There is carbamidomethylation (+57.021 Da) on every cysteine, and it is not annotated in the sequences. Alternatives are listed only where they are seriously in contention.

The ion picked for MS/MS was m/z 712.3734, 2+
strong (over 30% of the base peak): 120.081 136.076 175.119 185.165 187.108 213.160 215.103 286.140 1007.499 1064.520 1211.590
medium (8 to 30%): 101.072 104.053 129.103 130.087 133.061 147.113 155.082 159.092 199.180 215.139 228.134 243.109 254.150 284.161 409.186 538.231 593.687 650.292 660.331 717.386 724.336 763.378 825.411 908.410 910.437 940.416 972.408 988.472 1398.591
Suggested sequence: VLFGPFLCSVER
Assignment confidence: 99%
Runners-up: none found
Molecular formula: C66H102N16O17S; Calculated mass: 1422.7330 Da; Error: -0.5 ppm; Cleavages seen: 6 of 11; From protein: MIF4G domain-containing protein (Tb09.160.3980, Q38F09); Residues: 560-571; Precursor neutral mass: 1422.732 Da
Identified fragments: y8 = 1007.499, imm F = 120.081, y10 = 1211.590, internal SV = 187.108, a2 = 185.165, y9 = 1064.520, b2 = 213.160, y1 = 175.119, y6 = 763.378, y5 = 650.292, internal GP = 155.082

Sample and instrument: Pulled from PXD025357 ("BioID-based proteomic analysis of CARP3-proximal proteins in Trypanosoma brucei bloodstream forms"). Organism of origin: Trypanosoma brucei. Sample details: material: cells; time: bloodstream form. The proteins were cleaved with trypsin. Spectra were acquired on Q Exactive. The peak lists were processed by MaxQuant, which moves fragments of known charge to their 1+ m/z.